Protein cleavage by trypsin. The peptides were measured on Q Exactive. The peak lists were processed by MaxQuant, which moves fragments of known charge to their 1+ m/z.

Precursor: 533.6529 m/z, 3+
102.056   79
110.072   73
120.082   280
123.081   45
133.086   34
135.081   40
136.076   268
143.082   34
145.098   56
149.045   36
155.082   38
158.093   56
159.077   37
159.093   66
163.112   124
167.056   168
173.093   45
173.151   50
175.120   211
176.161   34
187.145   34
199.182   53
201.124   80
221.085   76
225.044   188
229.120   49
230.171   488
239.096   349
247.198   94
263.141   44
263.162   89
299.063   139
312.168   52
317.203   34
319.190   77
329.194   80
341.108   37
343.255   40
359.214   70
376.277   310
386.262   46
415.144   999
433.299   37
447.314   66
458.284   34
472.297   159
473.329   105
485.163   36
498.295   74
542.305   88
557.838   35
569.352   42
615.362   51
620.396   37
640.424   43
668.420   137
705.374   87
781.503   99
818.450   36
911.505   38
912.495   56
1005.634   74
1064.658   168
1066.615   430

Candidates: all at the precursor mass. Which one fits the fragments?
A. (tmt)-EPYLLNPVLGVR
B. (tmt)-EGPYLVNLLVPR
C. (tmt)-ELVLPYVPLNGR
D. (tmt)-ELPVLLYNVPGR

(tmt)-ELPVLLYNVPGR, candidate D.

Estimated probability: 99%
Fragment ions: [(175.120, "y1"), (329.194, "y3"), (542.305, "y5"), (705.374, "y6"), (818.450, "y7"), (359.214, "b1"), (472.297, "b2"), (569.352, "b3"), (668.420, "b4"), (781.503, "b5"), (158.093, "y1-NH3"), (312.168, "y3-NH3"), (263.141, "y5-NH3++"), (640.424, "a4"), (102.056, "immonium E"), (136.076, "immonium Y"), (230.171, "tag ion")]